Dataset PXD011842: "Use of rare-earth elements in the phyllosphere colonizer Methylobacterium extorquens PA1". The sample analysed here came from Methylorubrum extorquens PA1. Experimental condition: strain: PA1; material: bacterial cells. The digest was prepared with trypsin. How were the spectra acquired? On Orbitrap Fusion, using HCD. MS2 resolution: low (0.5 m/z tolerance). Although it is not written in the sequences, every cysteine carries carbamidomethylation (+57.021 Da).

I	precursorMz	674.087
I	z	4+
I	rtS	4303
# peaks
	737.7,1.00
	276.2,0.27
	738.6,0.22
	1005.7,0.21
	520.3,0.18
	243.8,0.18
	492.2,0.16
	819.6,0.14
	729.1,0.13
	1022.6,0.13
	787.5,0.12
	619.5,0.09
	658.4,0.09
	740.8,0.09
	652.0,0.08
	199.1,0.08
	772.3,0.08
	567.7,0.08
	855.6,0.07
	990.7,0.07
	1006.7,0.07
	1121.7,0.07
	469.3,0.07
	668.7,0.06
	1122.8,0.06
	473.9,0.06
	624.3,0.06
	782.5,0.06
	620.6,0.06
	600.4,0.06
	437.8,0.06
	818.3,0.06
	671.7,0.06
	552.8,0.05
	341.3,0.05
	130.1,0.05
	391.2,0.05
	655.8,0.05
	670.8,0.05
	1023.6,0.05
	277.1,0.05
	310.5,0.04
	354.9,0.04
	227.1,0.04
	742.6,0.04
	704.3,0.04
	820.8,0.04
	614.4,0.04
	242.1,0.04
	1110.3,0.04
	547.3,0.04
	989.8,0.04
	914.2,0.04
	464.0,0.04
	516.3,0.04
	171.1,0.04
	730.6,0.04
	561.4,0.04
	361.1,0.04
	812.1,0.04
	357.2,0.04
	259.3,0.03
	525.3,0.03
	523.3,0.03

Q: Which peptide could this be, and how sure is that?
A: {"AGISFGKDDMVVPENKWSIVEDTR": 0.99}

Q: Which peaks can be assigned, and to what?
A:
y2-NH3: 259.3
y2: 276.2
y12(3+): 492.2
y4: 520.3
b11(2+): 561.4
y5: 619.5
y12(2+): 737.7
y7: 819.6
y7 iso1: 820.8
y8: 1005.7
y8 iso1: 1006.7
b10: 1022.6
b10 iso1: 1023.6
b11: 1121.7